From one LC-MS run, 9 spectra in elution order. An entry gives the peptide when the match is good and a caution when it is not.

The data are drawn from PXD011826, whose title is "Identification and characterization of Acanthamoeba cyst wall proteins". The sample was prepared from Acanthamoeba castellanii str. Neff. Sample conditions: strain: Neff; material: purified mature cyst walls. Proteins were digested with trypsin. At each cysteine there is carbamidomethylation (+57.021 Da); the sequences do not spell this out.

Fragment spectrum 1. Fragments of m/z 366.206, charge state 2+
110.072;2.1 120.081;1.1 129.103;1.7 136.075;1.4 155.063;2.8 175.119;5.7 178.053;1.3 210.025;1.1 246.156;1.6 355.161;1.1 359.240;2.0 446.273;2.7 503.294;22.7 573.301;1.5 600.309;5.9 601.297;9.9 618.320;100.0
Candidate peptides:
- IN(+0.98)GSLAR | 98%
Modified residues: deamidation on N2
Calculated mass: 730.3974 Da
Explained intensity: 92%
Bond coverage: 6 of 6
Source protein: 40S ribosomal protein S25 (ACA1_069370, L8HF06)
Protein's organism: Acanthamoeba castellanii
Assignments: y1 (175.119); y2 (246.156); y3 (359.240); y4 (446.273); y5 (503.294); y6 (618.320); y6-18 (600.309); y6-17 (601.297); b4-18 (355.161)

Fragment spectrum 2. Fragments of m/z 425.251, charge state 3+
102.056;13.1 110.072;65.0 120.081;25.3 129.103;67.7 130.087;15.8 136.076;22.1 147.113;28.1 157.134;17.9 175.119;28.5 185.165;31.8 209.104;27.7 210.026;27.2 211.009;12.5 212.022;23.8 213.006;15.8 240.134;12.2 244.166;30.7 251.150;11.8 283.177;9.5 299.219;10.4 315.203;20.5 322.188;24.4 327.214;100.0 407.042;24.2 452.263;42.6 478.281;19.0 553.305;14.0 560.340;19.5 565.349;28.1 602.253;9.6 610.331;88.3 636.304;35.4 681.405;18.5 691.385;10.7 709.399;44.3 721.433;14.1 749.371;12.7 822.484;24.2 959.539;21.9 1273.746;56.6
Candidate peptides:
- RVAPEGVIHAPK | 99%
Modified residues: none
Calculated mass: 1272.7303 Da
Explained intensity: 72%
Bond coverage: 8 of 11
Source protein: Uncharacterized protein (ACA1_296050, L8HLH1)
Protein's organism: Acanthamoeba castellanii
Specificity: one end was not made by the enzyme
Assignments: y1 (147.113); y2 (244.166); y3 (315.203); y4 (452.263); y5 (565.349); y5(2+) (283.177); y7 (721.433); b3 (327.214); b5 (553.305); b6 (610.331); b7 (709.399); b8 (822.484); b9 (959.539); y1-18 (129.103); y1-17 (130.087); b2-17(2+) (120.081); b7-18 (691.385); a3 (299.219); a7 (681.405); parent (1273.746); int. HA (209.104); int. IH (251.150); int. IHA (322.188); imm E (102.056); imm H (110.072)

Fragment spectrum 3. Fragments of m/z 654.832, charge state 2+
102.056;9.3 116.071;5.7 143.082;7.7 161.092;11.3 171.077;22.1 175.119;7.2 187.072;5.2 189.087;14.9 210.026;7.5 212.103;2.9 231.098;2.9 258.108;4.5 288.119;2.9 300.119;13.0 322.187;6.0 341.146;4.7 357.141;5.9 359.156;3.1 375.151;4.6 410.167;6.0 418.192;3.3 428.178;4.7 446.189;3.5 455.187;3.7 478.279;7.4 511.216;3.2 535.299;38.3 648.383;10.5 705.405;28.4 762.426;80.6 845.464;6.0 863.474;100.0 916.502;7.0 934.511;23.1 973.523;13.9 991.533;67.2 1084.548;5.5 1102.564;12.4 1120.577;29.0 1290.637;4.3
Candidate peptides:
- STEGATGGIGGVFR | 99%
Modified residues: none
Calculated mass: 1307.6470 Da
Explained intensity: 91%
Bond coverage: 11 of 13
Source protein: Uncharacterized protein (ACA1_145900, L8GDY5)
Protein's organism: Acanthamoeba castellanii
Specificity: one end was not made by the enzyme
Assignments: y1 (175.119); y2 (322.187); y4 (478.279); y5 (535.299); y6 (648.383); y7 (705.405); y8 (762.426); y9 (863.474); y10 (934.511); y11 (991.533); y12 (1120.577); b2 (189.087); b4 (375.151); b5 (446.189); y9-18 (845.464); y10-18 (916.502); y11-18 (973.523); y12-18 (1102.564); b2-18 (171.077); b3-18 (300.119); b4-18 (357.141); b5-18 (428.178); a2 (161.092); a5 (418.192); int. EG (187.072); int. TE (231.098); int. EGA (258.108); int. TEG (288.119); int. TEGA (359.156); imm E (102.056)

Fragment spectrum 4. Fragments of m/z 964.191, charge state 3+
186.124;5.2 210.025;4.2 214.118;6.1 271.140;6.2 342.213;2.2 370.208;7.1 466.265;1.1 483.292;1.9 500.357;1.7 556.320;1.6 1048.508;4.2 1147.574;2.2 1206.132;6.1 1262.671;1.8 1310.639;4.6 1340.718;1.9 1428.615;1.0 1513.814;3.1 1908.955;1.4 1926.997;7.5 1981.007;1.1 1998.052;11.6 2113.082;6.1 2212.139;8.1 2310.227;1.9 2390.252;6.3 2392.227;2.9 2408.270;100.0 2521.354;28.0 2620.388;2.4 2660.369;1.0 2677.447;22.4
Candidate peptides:
- NVGVLPVVDNNQKPCGIVTDRDIVLR | 90%
Modified residues: only the fixed ones
Calculated mass: 2889.5495 Da
Explained intensity: 83%
Bond coverage: 9 of 25
Source protein: CBS domain containing protein (ACA1_246090, L8GMN2)
Protein's organism: Acanthamoeba castellanii
Specificity: one end was not made by the enzyme
Assignments: y4 (500.357); y13 (1513.814); y17 (1998.052); y18 (2113.082); y19 (2212.139); y21 (2408.270); y22 (2521.354); y24 (2677.447); b2 (214.118); b3 (271.140); b4 (370.208); b5 (483.292); y21-18 (2390.252); b5-17 (466.265); a2 (186.124); a4 (342.213)

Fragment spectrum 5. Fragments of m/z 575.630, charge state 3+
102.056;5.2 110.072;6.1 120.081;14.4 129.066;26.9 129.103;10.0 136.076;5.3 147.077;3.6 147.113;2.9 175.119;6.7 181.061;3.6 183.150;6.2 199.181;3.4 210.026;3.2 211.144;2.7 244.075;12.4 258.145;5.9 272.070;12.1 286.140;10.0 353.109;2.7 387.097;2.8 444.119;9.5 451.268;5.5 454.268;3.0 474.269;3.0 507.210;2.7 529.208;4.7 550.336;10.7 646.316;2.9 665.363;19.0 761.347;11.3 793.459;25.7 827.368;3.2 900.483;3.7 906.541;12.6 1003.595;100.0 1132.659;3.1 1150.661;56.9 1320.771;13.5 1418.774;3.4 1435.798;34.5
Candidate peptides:
- ECN(+0.98)GIFPLKDVYIR | 90%
Modified residues: deamidation on N3
Calculated mass: 1723.8603 Da
Explained intensity: 76%
Bond coverage: 10 of 13
Source protein: Small ribosomal subunit protein eS1 (ACA1_220040, L8GQT3)
Protein's organism: Acanthamoeba castellanii
Assignments: y1 (175.119); y3 (451.268); y4 (550.336); y5 (665.363); y6 (793.459); y7 (906.541); y8 (1003.595); y9 (1150.661); y11 (1320.771); y12 (1435.798); y9-18 (1132.659); y12-17 (1418.774); b2-18 (272.070); b3-18 (387.097); b4-18 (444.119); a1 (102.056); int. PL-28 (183.150); int. PL (211.144); int. N(+0.98)GI (286.140); int. PLKD (454.268); imm F (120.081); imm Y (136.076)

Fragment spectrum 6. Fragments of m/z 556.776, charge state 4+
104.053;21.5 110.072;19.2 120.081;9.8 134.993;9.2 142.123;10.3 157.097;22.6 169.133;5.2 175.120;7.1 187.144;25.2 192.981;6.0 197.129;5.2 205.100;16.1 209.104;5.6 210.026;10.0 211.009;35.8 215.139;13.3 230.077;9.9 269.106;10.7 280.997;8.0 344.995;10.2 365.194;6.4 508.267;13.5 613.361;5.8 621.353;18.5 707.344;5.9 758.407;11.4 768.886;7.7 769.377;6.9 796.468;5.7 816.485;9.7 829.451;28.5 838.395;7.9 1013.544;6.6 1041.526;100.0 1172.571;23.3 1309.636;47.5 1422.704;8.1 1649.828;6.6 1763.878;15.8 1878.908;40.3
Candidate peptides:
- ITMN(+0.98)NINIHMPDAHLWFR | 35%
- ITMNN(+0.98)INIHMPDAHLWFR | 30%
- ITMNNIN(+0.98)IHMPDAHLWFR | 20%
Source protein: HAM1-like N-terminal domain-containing protein (ACA1_113500, L8H497)
Protein's organism: Acanthamoeba castellanii
Assignments (top candidate): y1 (175.120); y3 (508.267); y4 (621.353); y5 (758.407); y6 (829.451); y8 (1041.526); y9 (1172.571); y10 (1309.636); y11 (1422.704); y12(2+) (768.886); y13 (1649.828); y14 (1763.878); y15 (1878.908); b2 (215.139); b2-18 (197.129); a2 (187.144); int. AH (209.104); int. N(+0.98)N (230.077); int. HM (269.106); int. NIH (365.194); imm M (104.053); imm H (110.072); imm F (120.081)

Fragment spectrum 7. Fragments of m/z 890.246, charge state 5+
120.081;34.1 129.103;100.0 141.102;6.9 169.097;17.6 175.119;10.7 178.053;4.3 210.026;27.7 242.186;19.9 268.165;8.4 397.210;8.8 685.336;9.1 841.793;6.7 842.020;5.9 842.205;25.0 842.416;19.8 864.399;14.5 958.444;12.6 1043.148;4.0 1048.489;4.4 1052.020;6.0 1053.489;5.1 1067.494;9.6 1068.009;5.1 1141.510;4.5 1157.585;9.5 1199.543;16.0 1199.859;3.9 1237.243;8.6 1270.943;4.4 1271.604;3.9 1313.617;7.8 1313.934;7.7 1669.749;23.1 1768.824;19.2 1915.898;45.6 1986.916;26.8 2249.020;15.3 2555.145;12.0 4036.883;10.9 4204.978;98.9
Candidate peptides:
- IKPAVETLDELLKEGQQGTFDFAFVDADKVNYPHYYER selected as M+1 | 80%
- other | 20%
Assignments: y1 (175.119); y6 (864.399); y8 (1141.510); y13 (1669.749); y14 (1768.824); y15 (1915.898); y15(2+) (958.444); y16 (1986.916); y17(2+) (1067.494); y18 (2249.020); y34 (4036.883); y36 (4204.978); b2 (242.186); int. PA-28 (141.102); int. PA (169.097); int. PAV (268.165); imm F (120.081)

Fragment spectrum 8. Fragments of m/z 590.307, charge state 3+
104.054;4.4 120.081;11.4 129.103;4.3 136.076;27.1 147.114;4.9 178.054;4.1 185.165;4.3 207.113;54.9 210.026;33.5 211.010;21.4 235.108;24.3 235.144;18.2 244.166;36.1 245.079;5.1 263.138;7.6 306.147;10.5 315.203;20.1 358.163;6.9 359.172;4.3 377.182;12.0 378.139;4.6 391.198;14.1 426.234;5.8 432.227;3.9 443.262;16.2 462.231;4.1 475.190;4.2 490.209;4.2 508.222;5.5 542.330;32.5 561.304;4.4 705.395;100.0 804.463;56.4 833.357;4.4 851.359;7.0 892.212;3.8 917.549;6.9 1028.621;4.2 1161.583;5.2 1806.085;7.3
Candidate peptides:
- SFAAMVDELVYVQAPK selected as M+1 | 99%
Modified residues: none
Calculated mass: 1766.8913 Da
Explained intensity: 83%
Bond coverage: 12 of 15
Source protein: Phosphoribosyltransferase domain-containing protein (ACA1_183300, L8HAD1)
Protein's organism: Acanthamoeba castellanii
Assignments: y1 (147.114); y2 (244.166); y3 (315.203); y4 (443.262); y5 (542.330); y6 (705.395); y7 (804.463); y8 (917.549); b2 (235.108); b3 (306.147); b4 (377.182); b5 (508.222); b8 (851.359); y1-18 (129.103); y4-17 (426.234); b4-18 (359.172); b5-18 (490.209); b8-18 (833.357); a2 (207.113); int. VY-28 (235.144); int. DE (245.079); int. VY (263.138); int. DEL (358.163); int. YVQ (391.198); int. MVDE (475.190); imm M (104.054); imm F (120.081); imm Y (136.076)

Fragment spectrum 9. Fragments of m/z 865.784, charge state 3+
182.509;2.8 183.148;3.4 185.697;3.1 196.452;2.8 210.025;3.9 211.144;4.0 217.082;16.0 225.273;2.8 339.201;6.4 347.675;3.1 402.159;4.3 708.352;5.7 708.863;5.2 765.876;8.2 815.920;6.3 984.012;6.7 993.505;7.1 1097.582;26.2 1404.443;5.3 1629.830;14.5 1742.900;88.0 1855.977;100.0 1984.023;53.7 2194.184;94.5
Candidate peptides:
- TDANPLQILVDAIINSGPREDSTR | 90%
Modified residues: none
Calculated mass: 2594.3300 Da
Explained intensity: 91%
Bond coverage: 8 of 23
Source protein: Small ribosomal subunit protein uS7 (ACA1_149890, L8HC77)
Protein's organism: Acanthamoeba castellanii
Specificity: one end was not made by the enzyme
Assignments: y13(2+) (708.352); y14(2+) (765.876); y15 (1629.830); y16 (1742.900); y17 (1855.977); y18 (1984.023); y20 (2194.184); y20(2+) (1097.582); b2 (217.082); b4 (402.159); y18-17(2+) (984.012); int. PL-28 (183.148); int. PL (211.144); int. PLQ (339.201)